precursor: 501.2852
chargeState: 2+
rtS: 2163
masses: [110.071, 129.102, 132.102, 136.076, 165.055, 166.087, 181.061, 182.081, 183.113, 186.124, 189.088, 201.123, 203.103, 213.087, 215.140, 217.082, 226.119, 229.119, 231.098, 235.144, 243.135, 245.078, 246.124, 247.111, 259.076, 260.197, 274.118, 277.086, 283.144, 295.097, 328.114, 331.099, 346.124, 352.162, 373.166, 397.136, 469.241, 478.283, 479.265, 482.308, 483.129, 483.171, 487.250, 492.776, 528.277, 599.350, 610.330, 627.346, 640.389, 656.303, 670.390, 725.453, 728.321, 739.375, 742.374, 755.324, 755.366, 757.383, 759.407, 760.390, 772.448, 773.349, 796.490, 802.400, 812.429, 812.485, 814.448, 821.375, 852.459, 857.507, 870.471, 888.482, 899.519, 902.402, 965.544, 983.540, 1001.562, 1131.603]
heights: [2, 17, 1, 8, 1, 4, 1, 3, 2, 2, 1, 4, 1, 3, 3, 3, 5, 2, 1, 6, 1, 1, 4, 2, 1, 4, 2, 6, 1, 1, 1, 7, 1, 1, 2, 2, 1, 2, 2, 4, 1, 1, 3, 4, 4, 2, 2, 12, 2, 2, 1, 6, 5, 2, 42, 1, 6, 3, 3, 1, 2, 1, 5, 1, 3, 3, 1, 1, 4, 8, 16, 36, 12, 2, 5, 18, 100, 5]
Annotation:
y1	132.102
y2	260.197
y7	888.482
b2	243.135
b4	528.277
b5	627.346
b6	742.374
b7	870.471
b7-H2O	852.459
a2	215.140
a5	599.350
precursor-NH3++	492.776
precursor	1001.562
Proposed peptide: LEREVDKL (confident, 99%)
Modified residues: none
Elemental formula: C43H76N12O15
Calculated monoisotopic mass: 1000.5553 Da
Precursor error: +0.5 ppm
Matched intensity: 52%
Taxon: Homo sapiens
Observed mass: 1000.556 Da

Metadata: The biological material was derived from Homo sapiens. Conditions of this sample: material: primary tumor tissue (large intestine); clinical group: colorectal adenocarcinoma; extract: HLA class I peptides (W6/32 immunoprecipitation). No protease was used to prepare these peptides. Instrument: Orbitrap Ascend.